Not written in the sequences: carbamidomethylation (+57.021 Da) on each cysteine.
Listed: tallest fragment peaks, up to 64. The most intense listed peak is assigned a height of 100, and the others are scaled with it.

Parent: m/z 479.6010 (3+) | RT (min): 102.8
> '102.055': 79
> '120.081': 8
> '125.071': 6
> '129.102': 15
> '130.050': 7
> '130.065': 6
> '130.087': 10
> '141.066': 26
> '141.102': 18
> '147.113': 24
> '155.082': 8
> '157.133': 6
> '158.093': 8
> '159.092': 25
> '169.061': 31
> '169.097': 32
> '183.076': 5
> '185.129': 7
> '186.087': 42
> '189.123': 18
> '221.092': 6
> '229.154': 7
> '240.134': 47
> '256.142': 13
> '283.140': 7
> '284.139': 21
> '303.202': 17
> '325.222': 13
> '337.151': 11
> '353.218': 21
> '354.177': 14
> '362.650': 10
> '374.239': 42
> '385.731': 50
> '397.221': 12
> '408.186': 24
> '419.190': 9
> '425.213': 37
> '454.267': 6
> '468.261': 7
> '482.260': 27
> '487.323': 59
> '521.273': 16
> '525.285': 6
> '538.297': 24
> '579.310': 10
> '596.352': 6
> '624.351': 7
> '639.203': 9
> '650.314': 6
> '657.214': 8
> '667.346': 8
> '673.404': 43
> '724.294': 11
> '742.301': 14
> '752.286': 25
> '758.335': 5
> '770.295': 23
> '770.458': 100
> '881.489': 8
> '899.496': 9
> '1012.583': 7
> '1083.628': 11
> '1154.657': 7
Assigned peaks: y1 +K at 147.113, y3 +GV at 303.202, y4 +A at 374.239, y5 +L at 487.323, y6 +W at 673.404, y7 +P at 770.458, y7^2+ at 385.731, y8 +E at 899.496, y9 +L at 1012.583, y10 +A at 1083.628, y11 +A at 1154.657, b2 +AN at 186.087, b3 +P at 283.140, b4 +A at 354.177, b5 +A at 425.213, b6 +L at 538.297, b7 +E at 667.346, y1-H2O at 129.102, y1-NH3 at 130.087, y2-NH3 at 229.154, y8-H2O at 881.489, b2-NH3 at 169.061, b4-NH3 at 337.151, b5-NH3 at 408.186, b6-NH3 at 521.273, b7-NH3 at 650.314, a2 at 158.093, a5 at 397.221, int(PA-CO) at 141.102, int(AL-CO) at 157.133, int(PA) at 169.097, int(AL) at 185.129, int(PAA) at 240.134, int(PW-CO) at 256.142, int(PW) at 284.139, int(PAAL) at 353.218, int(PWLA) at 468.261, int(PAALE) at 482.260, int(PWLAG) at 525.285, int(PAALEP) at 579.310, int(PWLAGV) at 624.351, immonium E at 102.055, immonium W at 159.092
Possible identities:
- ANPAALEPWLAGVK (toss-up, 50%)
- ANPAAIEPWLAGVK (toss-up, 50%)

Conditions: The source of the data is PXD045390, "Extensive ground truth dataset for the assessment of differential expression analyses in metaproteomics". Digested with trypsin. Precursors were fragmented using HCD; instrument: Orbitrap Exploris 480.